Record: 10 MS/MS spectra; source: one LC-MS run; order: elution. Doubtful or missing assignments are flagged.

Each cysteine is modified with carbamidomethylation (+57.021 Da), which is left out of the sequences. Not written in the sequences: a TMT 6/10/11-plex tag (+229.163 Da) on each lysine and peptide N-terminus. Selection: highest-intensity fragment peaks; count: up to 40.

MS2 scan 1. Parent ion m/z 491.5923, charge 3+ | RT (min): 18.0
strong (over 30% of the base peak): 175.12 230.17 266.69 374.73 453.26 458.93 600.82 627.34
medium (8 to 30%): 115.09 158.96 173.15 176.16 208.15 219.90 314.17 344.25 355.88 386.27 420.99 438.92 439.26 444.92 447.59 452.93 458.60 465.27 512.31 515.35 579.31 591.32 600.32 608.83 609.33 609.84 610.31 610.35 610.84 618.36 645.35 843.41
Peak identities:
y1+: 175.12
y2++: 266.69
y4++: 374.73
b1+: 386.27
y2-NH3+: 515.35
b3-H3PO4+: 512.31
b4-H3PO4+: 627.34
b4-H3PO4++: 314.17
b6-H3PO4+: 843.41
p-H3PO4+++: 458.93
whole tag: 230.17
Peptide call: RGS(ph)DSEKR - probable
Bond coverage: 4 of 7; Residues the ladder does not order: G2-D4, S5-E6

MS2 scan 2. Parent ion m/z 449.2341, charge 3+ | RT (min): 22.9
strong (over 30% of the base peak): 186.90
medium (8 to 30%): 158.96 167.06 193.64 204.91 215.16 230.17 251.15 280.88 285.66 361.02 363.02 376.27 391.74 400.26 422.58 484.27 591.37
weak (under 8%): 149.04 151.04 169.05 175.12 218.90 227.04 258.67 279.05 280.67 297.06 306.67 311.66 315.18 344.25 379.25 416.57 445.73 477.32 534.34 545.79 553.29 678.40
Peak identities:
y1+: 376.27
y2+: 477.32
y3+: 534.34
y4+: 591.37
y5+: 678.40
b1++: 193.64
b2++: 251.15
y3-H2O++: 258.67
b2-NH3+: 484.27
b3-H3PO4++: 285.66
p-H3PO4+++: 416.57
whole tag: 230.17
Peptide call: RDS(ph)SGGTK - probable
Bond coverage: 7 of 7; Residues the ladder does not order: none

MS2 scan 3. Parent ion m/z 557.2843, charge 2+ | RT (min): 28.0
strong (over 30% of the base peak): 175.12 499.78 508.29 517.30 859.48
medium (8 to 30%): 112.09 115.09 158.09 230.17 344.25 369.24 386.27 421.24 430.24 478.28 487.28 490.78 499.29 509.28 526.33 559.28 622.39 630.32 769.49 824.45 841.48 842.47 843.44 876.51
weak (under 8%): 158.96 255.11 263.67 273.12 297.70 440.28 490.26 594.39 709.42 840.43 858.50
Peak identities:
y1+: 175.12
y4+: 490.26
b1+: 386.27
y1-NH3+: 158.09
y2-NH3+: 273.12
y5-H3PO4+: 559.28
y6-H3PO4+: 630.32
b2-NH3+: 440.28
b3-H3PO4+: 526.33
b6-H3PO4+: 841.48
b6-H3PO4++: 421.24
p-H3PO4++: 508.29
immonium R-NH3: 112.09
whole tag: 230.17
Peptide call: RAS(ph)LSDR - secure
Bond coverage: 3 of 6; Residues the ladder does not order: A2-S3, L4-D6

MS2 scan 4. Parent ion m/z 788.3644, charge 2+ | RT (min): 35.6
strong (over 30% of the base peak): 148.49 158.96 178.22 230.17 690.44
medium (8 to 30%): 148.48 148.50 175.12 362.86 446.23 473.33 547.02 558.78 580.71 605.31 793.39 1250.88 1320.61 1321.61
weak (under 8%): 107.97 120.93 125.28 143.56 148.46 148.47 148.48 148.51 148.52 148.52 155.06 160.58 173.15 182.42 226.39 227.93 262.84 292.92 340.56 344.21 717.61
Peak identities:
y1+: 175.12
y4+: 446.23
b1+: 344.21
b4+: 605.31
b6+: 793.39
whole tag: 230.17
Peptide call: NSSSSTIGS(ph)PSSR - probable
Bond coverage: 5 of 12; Residues the ladder does not order: S5-T6, I7-S9, P10-S12

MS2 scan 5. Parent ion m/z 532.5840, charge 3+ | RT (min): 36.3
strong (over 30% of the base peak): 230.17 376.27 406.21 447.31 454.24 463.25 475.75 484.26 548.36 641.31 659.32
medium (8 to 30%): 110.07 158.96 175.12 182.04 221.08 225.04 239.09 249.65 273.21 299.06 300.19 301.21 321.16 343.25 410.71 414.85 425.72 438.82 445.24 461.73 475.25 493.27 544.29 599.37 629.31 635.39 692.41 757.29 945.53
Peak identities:
y1+: 376.27
y2+: 447.31
y3+: 548.36
y4+: 635.39
y5+: 692.41
b1+: 301.21
b5+: 757.29
b4-H3PO4+: 544.29
b5-H3PO4+: 659.32
a1+: 273.21
whole tag: 230.17
Peptide call: ASS(ph)SDM(ox)GSTAK - uncertain; or AS(ph)SSDM(ox)GSTAK - outside chance; or ASSS(ph)DM(ox)GSTAK - outside chance

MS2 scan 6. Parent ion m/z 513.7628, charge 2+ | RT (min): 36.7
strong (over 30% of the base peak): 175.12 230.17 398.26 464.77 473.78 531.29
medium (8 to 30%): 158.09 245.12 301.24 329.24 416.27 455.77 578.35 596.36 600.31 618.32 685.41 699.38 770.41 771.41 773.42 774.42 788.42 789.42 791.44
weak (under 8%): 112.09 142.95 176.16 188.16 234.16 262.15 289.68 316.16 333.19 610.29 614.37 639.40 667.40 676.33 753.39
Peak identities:
y1+: 175.12
y2+: 262.15
y3+: 333.19
y5+: 531.29
b1+: 329.24
y1-NH3+: 158.09
y2-NH3+: 245.12
y3-NH3+: 316.16
y6-H3PO4+: 600.31
b2-H3PO4+: 398.26
b4-H3PO4+: 596.36
b4-H2O+: 676.33
b5-H3PO4+: 667.40
a1+: 301.24
p-H3PO4++: 464.77
immonium R-NH3: 112.09
whole tag: 230.17
Peptide call: VS(ph)PTASR - secure
Bond coverage: 5 of 6; Residues the ladder does not order: P3-T4

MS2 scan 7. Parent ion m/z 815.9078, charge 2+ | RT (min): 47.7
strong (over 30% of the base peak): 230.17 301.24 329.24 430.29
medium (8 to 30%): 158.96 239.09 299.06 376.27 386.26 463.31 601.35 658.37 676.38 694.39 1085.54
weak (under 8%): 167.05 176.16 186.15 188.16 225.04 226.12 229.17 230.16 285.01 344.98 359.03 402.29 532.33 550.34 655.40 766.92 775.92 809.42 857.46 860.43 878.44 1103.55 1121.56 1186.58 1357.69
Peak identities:
y1+: 376.27
y2+: 463.31
y3+: 550.34
y5+: 694.39
y6+: 809.42
b1+: 329.24
b2+: 430.29
b4+: 655.40
y3-H2O+: 532.33
y5-H2O+: 676.38
y7-H3PO4+: 878.44
y9-H3PO4+: 1103.55
a1+: 301.24
a2+: 402.29
p-H3PO4++: 766.92
int PQ: 226.12
whole tag: 230.17
Peptide call: VTPQS(ph)DGSSSK - favoured; or VTPQSDGS(ph)SSK - outside chance

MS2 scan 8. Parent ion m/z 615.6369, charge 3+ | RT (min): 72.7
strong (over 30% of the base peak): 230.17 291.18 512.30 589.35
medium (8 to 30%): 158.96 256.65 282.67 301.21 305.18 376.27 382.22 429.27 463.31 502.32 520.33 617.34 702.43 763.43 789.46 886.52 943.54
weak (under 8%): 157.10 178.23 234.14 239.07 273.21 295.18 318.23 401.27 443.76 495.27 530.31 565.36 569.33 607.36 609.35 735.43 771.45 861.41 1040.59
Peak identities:
y1+: 376.27
y2+: 463.31
y3+: 520.33
b1+: 301.21
b2+: 429.27
b6+: 861.41
y4-H3PO4+: 589.35
y4-H3PO4++: 295.18
y5-H3PO4+: 702.43
y6-H3PO4+: 789.46
y7-H3PO4+: 886.52
y7-H3PO4++: 443.76
y8-H3PO4+: 943.54
y9-H3PO4+: 1040.59
y10-H3PO4++: 569.33
b3-H3PO4+: 512.30
b4-H3PO4+: 609.35
b6-H3PO4+: 763.43
a1+: 273.21
a2+: 401.27
whole tag: 230.17
Peptide call: AQT(ph)PPGPSLS(ph)GSK - probable; or AQT(ph)PPGPS(ph)LSGSK - outside chance
Bond coverage: 6 of 12; Residues the ladder does not order: T3-G6, P7-S10

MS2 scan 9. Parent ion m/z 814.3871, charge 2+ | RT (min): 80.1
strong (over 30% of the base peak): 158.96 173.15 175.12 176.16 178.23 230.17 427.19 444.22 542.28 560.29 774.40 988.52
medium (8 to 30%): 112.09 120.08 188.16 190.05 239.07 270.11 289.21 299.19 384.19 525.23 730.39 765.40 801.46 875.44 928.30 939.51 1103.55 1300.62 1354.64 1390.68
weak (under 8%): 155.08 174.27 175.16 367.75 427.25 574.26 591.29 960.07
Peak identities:
y1+: 175.12
y4+: 444.22
y5+: 591.29
y8+: 875.44
y9+: 988.52
y10+: 1103.55
b2+: 525.23
y4-NH3+: 427.19
y5-NH3+: 574.26
b2-H3PO4+: 427.25
b3-H3PO4+: 542.28
b7-H3PO4+: 939.51
p-H3PO4++: 765.40
int PG: 155.08
int PGD: 270.11
immonium R-NH3: 112.09
immonium F: 120.08
whole tag: 230.17
Peptide call: S(ph)QDLGVQFPGDR - secure
Bond coverage: 6 of 11; Residues the ladder does not order: S1-Q2, G5-Q7, P9-D11

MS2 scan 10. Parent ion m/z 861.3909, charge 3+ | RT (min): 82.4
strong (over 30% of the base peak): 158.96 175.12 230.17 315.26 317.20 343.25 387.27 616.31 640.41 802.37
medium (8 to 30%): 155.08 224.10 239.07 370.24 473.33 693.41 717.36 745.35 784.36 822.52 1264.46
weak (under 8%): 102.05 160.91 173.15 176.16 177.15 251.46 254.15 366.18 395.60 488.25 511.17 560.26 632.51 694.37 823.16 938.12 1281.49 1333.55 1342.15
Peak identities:
y1+: 175.12
y3+: 387.27
y6+: 640.41
b1+: 317.20
b4+: 616.31
b5+: 745.35
b6+: 802.37
y3-NH3+: 370.24
y8-H3PO4+: 822.52
b6-H2O+: 784.36
a5+: 717.36
int GP: 155.08
int PGV: 254.15
immonium E: 102.05
whole tag: 230.17
Peptide call: SPSDEGPGSM(ox)GDDGQLS(ph)PGVLVR - probable
Bond coverage: 7 of 22; Residues the ladder does not order: P2-D4, P7-S17, P18-V20, L21-V22

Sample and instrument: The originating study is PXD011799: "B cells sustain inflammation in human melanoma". Species of origin: Homo sapiens. The study asks how melanoma-secreted factors change tumor-associated and peripheral blood B cells. EBV-immortalized B cells from melanoma patients were cultured in autologous melanoma-conditioned medium or control (mock) medium and profiled by TMT-labelled proteomics and phosphoproteomics alongside RNA-seq. Conditions of this sample: material: EBV-immortalized B cells (peripheral blood and tumor-associated); extract: TiO2 phosphopeptide enrichment; fraction: 9. Protease used: trypsin. Data were collected with HCD fragmentation on Orbitrap Fusion Lumos.